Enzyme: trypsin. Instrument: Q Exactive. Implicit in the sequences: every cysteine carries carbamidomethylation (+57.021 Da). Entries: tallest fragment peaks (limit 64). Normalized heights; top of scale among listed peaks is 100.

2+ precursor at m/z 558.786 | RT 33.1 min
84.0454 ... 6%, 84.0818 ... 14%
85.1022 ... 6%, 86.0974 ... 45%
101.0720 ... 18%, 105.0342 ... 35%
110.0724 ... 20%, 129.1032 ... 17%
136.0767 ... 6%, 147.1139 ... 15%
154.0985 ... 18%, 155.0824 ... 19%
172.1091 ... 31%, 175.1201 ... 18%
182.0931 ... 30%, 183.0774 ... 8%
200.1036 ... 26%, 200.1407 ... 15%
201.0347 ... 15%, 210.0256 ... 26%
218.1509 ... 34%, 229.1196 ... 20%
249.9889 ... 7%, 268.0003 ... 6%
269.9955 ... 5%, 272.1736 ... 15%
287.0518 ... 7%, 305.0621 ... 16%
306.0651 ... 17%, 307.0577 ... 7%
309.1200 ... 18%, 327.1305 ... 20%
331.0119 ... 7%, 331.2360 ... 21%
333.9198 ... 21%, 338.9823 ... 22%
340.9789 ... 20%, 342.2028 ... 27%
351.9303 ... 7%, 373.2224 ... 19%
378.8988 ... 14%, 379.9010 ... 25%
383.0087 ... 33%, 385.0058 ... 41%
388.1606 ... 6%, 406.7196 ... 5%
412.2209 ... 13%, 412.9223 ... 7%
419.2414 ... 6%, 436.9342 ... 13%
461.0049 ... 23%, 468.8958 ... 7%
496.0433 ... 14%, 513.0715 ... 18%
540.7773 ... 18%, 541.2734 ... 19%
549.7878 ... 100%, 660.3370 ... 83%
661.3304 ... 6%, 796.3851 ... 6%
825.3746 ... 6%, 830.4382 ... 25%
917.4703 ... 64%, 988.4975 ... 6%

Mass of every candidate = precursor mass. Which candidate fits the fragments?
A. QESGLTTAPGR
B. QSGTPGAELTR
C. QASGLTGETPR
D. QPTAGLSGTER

(C)

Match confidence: 99%
Assignments:
- y(1) +R, 175.1201
- y(2) +P, 272.1736
- y(3) +T, 373.2224
- y(6) +TGE, 660.3370
- y(8) +GL, 830.4382
- y(9) +S, 917.4703
- y(10) +A, 988.4975
- b(2) +QA, 200.1036
- y(5)-H2O, 541.2734
- y(8)-H2O^2, 406.7196
- b(2)-H2O, 182.0931
- b(2)-NH3, 183.0774
- b(4)-NH3, 327.1305
- a(1), 101.0720
- a(2), 172.1091
- precursor-H2O^2, 549.7878
- imm E-H2O, 84.0454
- imm L/I, 86.0974